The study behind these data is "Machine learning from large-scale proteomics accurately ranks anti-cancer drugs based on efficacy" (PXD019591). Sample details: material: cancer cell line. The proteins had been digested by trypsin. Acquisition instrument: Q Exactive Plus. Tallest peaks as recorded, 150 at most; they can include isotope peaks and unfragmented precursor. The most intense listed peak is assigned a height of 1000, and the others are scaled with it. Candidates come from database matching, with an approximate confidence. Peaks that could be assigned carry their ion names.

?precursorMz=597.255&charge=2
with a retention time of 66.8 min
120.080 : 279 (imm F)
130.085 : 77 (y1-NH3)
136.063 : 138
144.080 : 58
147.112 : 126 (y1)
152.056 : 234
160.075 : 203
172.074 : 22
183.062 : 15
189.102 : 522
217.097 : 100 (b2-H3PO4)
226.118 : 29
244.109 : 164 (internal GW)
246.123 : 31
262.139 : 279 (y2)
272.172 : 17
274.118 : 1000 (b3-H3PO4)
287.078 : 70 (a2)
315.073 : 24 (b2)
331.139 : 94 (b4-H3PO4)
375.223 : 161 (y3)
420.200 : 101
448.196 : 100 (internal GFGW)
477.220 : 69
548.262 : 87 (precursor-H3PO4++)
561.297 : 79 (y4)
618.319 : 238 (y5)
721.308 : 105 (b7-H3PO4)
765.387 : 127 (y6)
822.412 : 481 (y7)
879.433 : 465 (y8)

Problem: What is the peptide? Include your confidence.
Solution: S(+79.97)FGGFGWIDK (99%)